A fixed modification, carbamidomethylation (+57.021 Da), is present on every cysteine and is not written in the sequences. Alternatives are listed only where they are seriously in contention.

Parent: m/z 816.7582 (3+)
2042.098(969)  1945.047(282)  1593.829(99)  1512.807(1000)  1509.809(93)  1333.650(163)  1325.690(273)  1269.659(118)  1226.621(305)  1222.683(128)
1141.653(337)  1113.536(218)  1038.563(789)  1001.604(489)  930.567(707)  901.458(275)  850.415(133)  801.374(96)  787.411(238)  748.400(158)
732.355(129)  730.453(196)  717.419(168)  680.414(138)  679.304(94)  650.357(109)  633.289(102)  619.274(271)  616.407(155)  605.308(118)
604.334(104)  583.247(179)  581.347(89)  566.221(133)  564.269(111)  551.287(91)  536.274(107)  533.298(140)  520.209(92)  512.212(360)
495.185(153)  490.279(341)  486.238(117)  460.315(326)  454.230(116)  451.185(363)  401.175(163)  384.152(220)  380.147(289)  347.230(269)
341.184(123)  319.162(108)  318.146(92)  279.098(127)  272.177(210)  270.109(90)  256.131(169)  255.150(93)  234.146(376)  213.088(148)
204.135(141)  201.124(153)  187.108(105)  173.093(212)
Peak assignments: y2 +SK (234.146) | y3 +L (347.230) | y4 +L (460.315) | y6 +GV (616.407) | y7 +N (730.453) | y9 +LS (930.567) | y10 +A (1001.604) | y15 (1512.807) | b2 +AT (173.093) | b4 +YD (451.185) | b5 +I (564.269) | y15-NH3++ (748.400) | b3-H2O (318.146) | b6-H2O (633.289) | b7-H2O (732.355) | a5 (536.274) | int PDG (270.109) | int TYD (380.147) | int PDGN (384.152) | int PDGNQ (512.212) | int PDGNQA (583.247)
Candidate sequences:
  ATYDISVSVPDGNQALSNGVLLSK (90%)
Molecular formula: C106H174N28O38
Theoretical neutral mass: 2447.2544 Da
Mass error: -0.7 ppm
Explained intensity: 42%
Bonds covered: 11 of 23
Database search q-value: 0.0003
Protein match: Aminopeptidase N (pepN1, A0ABY3YV62)
Location: 174-197
Protein's organism: Streptomyces rimosus
Measured neutral mass: 2447.253 Da

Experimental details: Sample species: Streptomyces rimosus subsp. rimosus. Digestion of the proteins employed trypsin. What were the spectra measured on? Q Exactive HF. These are deconvoluted peaks, so an ion of higher charge, the precursor included, can appear at its 1+ m/z.